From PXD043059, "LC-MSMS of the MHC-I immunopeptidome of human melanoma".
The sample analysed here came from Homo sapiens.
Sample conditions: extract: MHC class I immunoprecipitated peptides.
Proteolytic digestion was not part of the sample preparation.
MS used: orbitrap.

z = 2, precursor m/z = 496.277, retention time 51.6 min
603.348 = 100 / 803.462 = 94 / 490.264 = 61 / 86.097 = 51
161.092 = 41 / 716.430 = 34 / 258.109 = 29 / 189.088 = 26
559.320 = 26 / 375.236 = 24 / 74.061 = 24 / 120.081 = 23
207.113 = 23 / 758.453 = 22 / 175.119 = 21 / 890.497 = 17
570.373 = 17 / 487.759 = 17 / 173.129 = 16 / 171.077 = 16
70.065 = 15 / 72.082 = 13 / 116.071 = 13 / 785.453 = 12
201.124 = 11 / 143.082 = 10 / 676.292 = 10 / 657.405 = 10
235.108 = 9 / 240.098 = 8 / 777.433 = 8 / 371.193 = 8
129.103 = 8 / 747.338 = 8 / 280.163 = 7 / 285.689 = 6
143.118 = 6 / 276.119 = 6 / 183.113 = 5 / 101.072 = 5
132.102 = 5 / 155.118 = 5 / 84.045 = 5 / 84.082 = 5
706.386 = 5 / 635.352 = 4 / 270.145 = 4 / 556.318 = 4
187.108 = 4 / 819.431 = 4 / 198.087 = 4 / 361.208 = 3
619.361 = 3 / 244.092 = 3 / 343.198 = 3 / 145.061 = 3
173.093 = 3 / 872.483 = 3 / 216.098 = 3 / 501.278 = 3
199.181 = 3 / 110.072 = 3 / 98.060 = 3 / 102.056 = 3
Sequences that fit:
  TSSLIDTVR (99%)
Molecular formula: C41H74N12O16
Explained intensity: 66%
Protein match: 5-aminolevulinate synthase, non-specific, mitochondrial (ALAS1, P13196)
Location: 457-465
Protein's organism: Homo sapiens
Matched peaks:
m/z 72.082: immonium V
m/z 74.061: a1
m/z 86.097: immonium L/I
m/z 161.092: a2
m/z 171.077: b2-H2O
m/z 173.129: internal SL-CO
m/z 175.119: y1
m/z 183.113: internal SL-H2O
m/z 189.088: b2
m/z 201.124: internal SL
m/z 258.109: b3-H2O
m/z 276.119: b3
m/z 371.193: b4-H2O
m/z 375.236: y3
m/z 487.759: parent-NH3++
m/z 490.264: y4
m/z 603.348: y5
m/z 716.430: y6
m/z 785.453: y7-H2O
m/z 803.462: y7
m/z 872.483: y8-H2O
m/z 890.497: y8